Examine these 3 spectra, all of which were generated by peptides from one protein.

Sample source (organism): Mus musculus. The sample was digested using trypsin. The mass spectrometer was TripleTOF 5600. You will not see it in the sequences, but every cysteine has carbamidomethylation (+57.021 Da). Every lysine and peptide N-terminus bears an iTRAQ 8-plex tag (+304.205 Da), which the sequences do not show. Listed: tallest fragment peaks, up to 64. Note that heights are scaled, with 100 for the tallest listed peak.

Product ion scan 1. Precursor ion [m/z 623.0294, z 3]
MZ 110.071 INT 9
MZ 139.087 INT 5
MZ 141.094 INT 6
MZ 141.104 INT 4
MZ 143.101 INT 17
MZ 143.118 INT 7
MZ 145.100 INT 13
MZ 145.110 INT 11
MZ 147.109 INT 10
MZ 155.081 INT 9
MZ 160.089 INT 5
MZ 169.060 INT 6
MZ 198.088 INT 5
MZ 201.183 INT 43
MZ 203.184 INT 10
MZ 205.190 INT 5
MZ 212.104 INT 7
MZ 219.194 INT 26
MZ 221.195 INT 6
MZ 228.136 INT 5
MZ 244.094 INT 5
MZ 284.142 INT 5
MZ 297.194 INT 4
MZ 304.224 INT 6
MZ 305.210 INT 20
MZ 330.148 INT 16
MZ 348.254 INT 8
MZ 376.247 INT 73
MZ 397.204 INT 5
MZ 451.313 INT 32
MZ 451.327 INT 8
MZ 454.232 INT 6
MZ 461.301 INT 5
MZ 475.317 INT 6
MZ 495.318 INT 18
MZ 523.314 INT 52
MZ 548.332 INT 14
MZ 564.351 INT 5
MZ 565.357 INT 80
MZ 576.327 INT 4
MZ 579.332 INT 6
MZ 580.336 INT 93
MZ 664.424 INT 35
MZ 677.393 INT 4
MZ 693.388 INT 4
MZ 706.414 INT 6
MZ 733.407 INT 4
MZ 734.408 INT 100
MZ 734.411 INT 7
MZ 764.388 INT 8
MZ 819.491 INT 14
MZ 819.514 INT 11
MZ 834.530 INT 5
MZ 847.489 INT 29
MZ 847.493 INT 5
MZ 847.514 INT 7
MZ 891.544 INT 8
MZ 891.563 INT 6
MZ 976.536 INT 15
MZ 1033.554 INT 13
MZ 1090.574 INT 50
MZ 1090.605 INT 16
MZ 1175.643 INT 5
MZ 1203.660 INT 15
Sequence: AFGPGLEGGLVNK
Confidence: very strong
Matched peaks: 451.313 = y1, 565.357 = y2, 664.424 = y3, 834.530 = y5, 891.544 = y6, 376.247 = b1, 523.314 = b2, 580.336 = b3, 677.393 = b4, 734.411 = b5, 847.493 = b6, 976.536 = b7, 1033.554 = b8, 1090.574 = b9, 1203.660 = b10, 548.332 = y2-NH3, 348.254 = a1, 495.318 = a2, 706.414 = a5, 155.081 = internal-GP, 212.104 = internal-GPG, 244.094 = internal-EGG, 397.204 = internal-PGLE, 305.210 = whole tag

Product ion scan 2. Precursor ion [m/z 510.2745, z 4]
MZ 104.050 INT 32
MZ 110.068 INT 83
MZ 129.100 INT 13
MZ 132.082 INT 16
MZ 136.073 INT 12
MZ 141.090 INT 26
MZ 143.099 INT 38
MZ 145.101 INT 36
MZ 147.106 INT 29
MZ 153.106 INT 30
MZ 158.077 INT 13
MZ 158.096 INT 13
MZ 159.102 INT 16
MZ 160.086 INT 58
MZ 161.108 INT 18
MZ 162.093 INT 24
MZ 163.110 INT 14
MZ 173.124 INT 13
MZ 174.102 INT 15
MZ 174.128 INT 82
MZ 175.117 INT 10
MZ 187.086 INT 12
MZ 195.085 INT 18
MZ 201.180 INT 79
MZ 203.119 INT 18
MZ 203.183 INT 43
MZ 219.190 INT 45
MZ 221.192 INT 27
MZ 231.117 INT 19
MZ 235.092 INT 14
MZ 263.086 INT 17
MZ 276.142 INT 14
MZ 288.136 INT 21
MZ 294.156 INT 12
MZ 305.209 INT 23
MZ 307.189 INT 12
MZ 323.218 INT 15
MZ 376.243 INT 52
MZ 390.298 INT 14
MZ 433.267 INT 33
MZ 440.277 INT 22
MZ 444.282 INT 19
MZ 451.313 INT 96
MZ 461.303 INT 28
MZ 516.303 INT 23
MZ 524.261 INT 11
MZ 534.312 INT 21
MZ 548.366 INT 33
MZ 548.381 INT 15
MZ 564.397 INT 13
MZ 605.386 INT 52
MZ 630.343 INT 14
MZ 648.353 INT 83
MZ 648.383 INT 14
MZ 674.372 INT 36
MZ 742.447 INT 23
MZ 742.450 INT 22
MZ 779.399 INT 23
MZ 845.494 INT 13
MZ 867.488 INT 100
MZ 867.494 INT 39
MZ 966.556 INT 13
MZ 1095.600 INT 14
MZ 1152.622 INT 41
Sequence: AGTNMMMVGVHGPK
Confidence: very strong
Matched peaks: 451.313 = y1, 548.366 = y2, 605.386 = y3, 742.450 = y4, 630.343 = y9++, 376.243 = b1, 433.267 = b2, 534.312 = b3, 648.353 = b4, 779.399 = b5, 516.303 = b3-H2O, 288.136 = internal-MVG, 104.050 = immonium M, 110.068 = immonium H, 305.209 = whole tag

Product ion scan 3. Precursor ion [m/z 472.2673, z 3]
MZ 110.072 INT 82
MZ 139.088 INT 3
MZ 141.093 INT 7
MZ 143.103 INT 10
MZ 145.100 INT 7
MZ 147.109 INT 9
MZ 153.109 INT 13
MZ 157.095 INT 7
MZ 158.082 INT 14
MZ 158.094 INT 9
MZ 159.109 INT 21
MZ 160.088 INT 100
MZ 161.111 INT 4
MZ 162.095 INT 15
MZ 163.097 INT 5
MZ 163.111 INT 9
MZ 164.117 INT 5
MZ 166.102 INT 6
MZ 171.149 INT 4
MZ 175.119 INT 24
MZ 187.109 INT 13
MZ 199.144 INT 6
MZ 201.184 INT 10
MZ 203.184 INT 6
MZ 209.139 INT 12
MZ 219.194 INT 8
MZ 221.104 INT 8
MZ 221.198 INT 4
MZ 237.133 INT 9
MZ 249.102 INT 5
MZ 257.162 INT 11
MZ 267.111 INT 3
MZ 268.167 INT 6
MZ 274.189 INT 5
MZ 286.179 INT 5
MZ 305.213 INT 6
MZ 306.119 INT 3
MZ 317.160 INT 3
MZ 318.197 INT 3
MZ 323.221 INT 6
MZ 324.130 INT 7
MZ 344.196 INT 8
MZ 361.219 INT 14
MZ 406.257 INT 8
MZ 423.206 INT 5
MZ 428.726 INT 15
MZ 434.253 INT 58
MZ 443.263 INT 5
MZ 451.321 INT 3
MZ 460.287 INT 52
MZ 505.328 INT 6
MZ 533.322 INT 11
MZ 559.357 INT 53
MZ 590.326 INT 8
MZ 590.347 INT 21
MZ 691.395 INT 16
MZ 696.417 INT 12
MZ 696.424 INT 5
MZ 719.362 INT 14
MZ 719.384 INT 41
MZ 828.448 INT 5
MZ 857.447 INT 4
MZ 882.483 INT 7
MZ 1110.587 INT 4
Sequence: EVGEHVVSVR
Confidence: very strong
Matched peaks: 175.119 = y1, 274.189 = y2, 361.219 = y3, 460.287 = y4, 559.357 = y5, 696.417 = y6, 882.483 = y8, 434.253 = b1, 533.322 = b2, 590.347 = b3, 719.384 = b4, 428.726 = b5++, 158.094 = y1-NH3, 257.162 = y2-NH3, 344.196 = y3-NH3, 443.263 = y4-NH3, 406.257 = a1, 505.328 = a2, 691.395 = a4, 157.095 = internal-VG, 171.149 = internal-VV-CO, 187.109 = internal-VS, 199.144 = internal-VV, 209.139 = internal-HV-CO, 237.133 = internal-HV, 267.111 = internal-EH, 268.167 = internal-VVS-H2O, 286.179 = internal-VVS, 306.119 = internal-GEH-H2O, 324.130 = internal-GEH, 110.072 = immonium H, 305.213 = whole tag

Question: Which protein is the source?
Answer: Filamin-C (Flnc, Q8VHX6).